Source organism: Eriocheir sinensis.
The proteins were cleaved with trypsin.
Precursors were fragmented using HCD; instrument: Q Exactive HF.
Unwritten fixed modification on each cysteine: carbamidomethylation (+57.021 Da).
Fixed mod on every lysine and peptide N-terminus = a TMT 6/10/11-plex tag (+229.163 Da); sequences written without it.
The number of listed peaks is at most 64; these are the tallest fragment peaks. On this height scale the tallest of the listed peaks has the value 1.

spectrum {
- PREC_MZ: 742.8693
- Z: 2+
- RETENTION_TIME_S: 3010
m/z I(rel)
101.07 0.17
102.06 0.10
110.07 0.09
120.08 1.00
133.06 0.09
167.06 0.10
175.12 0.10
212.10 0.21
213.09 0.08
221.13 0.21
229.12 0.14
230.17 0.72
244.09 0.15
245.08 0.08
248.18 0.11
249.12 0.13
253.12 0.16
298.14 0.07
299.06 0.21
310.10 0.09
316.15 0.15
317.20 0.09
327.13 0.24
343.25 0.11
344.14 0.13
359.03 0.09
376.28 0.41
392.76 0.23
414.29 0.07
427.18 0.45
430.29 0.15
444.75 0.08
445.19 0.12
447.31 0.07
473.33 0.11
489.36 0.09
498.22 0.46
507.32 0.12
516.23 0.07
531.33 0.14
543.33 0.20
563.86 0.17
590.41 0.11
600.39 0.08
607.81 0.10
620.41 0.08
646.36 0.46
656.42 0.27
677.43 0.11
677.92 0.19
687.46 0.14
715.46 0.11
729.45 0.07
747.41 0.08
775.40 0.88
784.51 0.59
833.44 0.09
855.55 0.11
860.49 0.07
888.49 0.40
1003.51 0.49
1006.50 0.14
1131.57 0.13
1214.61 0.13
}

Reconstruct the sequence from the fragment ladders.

Precursor record: m/z 742.8693 | charge 2+ | neutral mass 1483.724 Da.

b-ion series, N-terminus onward, starting at 1.007 (a proton):
b1 317.20: +316.19 = S with the terminal +229.16
b2 430.29: +113.09 = L/I
b3 531.33: +101.04 = T
b4 646.36: +115.03 = D
b5 775.40: +129.04 = E
b6 888.49: +113.09 = L/I
b7 1003.51: +115.02 = D
b8 1131.57: +128.06 = Q
Final b -> MH+ less water: 335.15 = a gap, not read here

What the steps support is SLTDELDQ{335.15}; they leave the rest open. Mass does not tell L from I, so L stands for either.

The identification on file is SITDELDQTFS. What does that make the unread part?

TFS weighs 335.148, for the gap of 335.15.
Calculated mass 1483.725 Da; observed 1483.724 Da.

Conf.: very strong
Peak labels:
101.07 imm(Q)
102.06 imm(E)
120.08 imm(F)
230.17 tag ion
253.12 y2
317.20 b1
430.29 b2
531.33 b3
646.36 b4
747.41 a5
775.40 b5
860.49 a6
888.49 b6
1003.51 b7
1131.57 b8
1214.61 b9-H2O